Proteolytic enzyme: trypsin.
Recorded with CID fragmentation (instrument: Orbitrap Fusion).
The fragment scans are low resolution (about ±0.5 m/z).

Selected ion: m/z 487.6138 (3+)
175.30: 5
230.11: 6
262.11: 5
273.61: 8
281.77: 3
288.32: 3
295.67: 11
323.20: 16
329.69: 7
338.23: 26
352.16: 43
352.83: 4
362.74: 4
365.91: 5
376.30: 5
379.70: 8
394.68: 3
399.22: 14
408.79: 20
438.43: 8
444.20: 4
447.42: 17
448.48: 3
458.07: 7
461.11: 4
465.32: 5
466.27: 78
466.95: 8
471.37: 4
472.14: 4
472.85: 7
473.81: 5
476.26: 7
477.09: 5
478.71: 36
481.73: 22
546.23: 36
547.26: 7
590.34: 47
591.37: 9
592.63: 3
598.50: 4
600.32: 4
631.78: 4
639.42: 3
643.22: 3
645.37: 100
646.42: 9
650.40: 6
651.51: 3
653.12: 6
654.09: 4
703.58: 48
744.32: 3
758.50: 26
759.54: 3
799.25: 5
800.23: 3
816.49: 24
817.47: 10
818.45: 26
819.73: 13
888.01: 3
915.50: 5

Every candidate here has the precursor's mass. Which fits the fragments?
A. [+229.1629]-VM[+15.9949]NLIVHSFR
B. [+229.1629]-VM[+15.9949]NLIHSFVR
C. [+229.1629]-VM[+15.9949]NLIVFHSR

Answer: C

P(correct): 0.99
Annotated peaks: y2 = 262.11, y3 = 399.22, y4 = 546.23, y4²⁺ = 273.61, y5 = 645.37, y5²⁺ = 323.20, y6 = 758.50, y6²⁺ = 379.70, b2 = 476.26, b3 = 590.34, b3²⁺ = 295.67, b4 = 703.58, b5 = 816.49, b5²⁺ = 408.79, b6 = 915.50, b8²⁺ = 600.32, precursor-H2O³⁺ = 481.73, y4 M+1 = 547.26, b3 M+1 = 591.37, y5 M+1 = 646.42, y6 M+1 = 759.54, b5 M+1 = 817.47